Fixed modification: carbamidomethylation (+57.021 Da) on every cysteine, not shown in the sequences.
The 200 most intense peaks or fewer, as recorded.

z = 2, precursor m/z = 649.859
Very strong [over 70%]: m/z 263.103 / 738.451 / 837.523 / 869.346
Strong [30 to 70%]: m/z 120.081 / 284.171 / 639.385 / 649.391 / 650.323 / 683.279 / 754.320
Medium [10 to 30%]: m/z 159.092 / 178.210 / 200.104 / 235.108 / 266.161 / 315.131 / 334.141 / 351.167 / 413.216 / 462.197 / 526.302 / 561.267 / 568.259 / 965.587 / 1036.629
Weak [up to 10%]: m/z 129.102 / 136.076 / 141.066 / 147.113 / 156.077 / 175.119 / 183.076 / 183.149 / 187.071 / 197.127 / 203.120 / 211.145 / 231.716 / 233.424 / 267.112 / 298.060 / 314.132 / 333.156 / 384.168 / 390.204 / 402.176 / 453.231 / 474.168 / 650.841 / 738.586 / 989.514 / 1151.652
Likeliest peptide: FDAQVVILEHK
Confidence: 99%
Competing matches: n/a
Modified residues: none
Chemical formula: C60H95N15O17
Intensity explained: 57%
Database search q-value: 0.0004
Neutral mass: 1297.703 Da
Peaks accounted for:
m/z 120.08: F immonium
m/z 129.10: y1-H2O
m/z 147.11: y1
m/z 187.07: internal DA
m/z 200.10: internal AQ
m/z 235.11: a2
m/z 263.10: b2
m/z 266.16: y2-H2O
m/z 284.17: y2
m/z 315.13: internal DAQ
m/z 334.14: b3
m/z 413.22: y3
m/z 462.20: b4
m/z 526.30: y4
m/z 561.27: b5
m/z 639.39: y5
m/z 738.45: y6
m/z 837.52: y7
m/z 965.59: y8
m/z 1036.63: y9
m/z 1151.65: y10

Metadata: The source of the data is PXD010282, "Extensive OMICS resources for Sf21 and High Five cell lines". Species listed for the study: Spodoptera frugiperda and Trichoplusia ni. Recorded for this sample: strain: High Five; material: cells; extract: tryptic peptides, high pH reversed-phase prefractionated; method: MaxQuant Andromeda peak list, HCD FTMS. Protease: trypsin. Fragment peaks have been charge-reduced to 1+ wherever their charge could be determined.